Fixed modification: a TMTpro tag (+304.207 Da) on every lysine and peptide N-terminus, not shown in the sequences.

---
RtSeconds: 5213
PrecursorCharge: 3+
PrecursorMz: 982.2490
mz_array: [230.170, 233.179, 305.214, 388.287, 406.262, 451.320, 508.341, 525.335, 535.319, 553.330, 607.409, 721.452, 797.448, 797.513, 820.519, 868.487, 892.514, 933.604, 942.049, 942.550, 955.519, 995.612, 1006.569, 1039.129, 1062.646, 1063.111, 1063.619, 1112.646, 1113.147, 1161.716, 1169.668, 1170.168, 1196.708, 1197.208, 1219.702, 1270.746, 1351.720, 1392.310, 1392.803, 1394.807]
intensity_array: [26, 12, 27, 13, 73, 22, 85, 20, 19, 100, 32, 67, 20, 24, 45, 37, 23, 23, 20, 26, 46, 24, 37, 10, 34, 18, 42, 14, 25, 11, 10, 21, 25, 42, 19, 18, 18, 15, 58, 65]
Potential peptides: {"TFPFASPALDKVEIVNVGK": "65%", "TFPFASPALDKVELVNVGK": "35%"}
Leucine and isoleucine cannot be told apart here.
Labelled peaks (top candidate): {"y1": 451.320, "y2": 508.341, "y3": 607.409, "y4": 721.452, "y5": 820.519, "y6": 933.604, "y7": 1062.646, "y8": 1161.716, "y9^2": 797.513, "y13^2": 995.612, "y14^2": 1039.129, "y17^2": 1196.708, "b1": 406.262, "b2": 553.330, "b4": 797.448, "b5": 868.487, "b6": 955.519, "b10": 1351.720, "b11^2": 892.514, "b12^2": 942.049, "b13^2": 1006.569, "b14^2": 1063.111, "b15^2": 1112.646, "b16^2": 1169.668, "b2-H2O": 535.319, "a2": 525.335, "whole tag": 305.214, "b12^2+i": 942.550, "b14^2+i": 1063.619, "b15^2+i": 1113.147, "b16^2+i": 1170.168, "y17^2+i": 1197.208}

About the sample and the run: Sample organism: Bdellovibrio bacteriovorus HD100. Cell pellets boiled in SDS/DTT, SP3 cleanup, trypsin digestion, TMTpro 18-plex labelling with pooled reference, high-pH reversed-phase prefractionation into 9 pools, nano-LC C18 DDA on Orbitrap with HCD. The sample: strain: HD100 and K-12 MG1655; material: cell pellet; genotype: wild type; medium: Ca/HEPES buffer. Proteolysis was carried out with trypsin. Note that the instrument was Orbitrap Fusion Lumos.